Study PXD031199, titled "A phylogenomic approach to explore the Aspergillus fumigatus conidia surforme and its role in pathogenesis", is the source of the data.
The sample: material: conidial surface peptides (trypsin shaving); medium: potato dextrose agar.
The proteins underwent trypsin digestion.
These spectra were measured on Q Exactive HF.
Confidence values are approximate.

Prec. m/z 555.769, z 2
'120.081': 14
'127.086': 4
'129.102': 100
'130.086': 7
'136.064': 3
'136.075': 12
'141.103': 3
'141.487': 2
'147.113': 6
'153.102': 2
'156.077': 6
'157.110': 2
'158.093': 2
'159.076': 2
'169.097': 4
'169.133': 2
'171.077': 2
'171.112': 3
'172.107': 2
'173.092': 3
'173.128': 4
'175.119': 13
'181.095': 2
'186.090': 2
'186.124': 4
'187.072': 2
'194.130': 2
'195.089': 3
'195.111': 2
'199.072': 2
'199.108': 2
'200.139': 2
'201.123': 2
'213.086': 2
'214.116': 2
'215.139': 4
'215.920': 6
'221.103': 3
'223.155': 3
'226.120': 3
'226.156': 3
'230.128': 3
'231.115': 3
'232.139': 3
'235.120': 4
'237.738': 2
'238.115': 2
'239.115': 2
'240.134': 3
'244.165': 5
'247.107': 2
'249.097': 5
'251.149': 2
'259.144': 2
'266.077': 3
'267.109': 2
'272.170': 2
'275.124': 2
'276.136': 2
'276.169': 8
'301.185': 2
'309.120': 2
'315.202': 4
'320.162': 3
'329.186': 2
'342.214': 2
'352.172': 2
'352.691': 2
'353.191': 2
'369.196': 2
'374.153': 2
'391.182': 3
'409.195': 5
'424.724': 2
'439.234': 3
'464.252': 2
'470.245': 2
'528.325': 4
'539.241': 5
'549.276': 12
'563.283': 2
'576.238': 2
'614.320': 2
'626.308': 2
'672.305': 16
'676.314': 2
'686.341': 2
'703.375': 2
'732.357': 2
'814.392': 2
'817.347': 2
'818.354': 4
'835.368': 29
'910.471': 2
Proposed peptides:
* FKYDSTHGR, probability 0.99
Modified residues: none
Molecular formula: C49H71N15O15
Calculated mass: 1109.5254 Da
Explained intensity: 27%
Backbone bonds with an ion: 6 of 8
Cleavage: one end was not made by the enzyme
Ions assigned: 120.081: imm F, 136.075: imm Y, 157.110: y1-H2O, 158.093: y1-NH3, 175.119: y1, 232.139: y2, 259.144: b2-NH3, 276.169: b2, 352.172: y3-NH3, 369.196: y3, 439.234: b3, 470.245: y4, 672.305: y6, 817.347: y7-H2O, 818.354: y7-NH3, 835.368: y7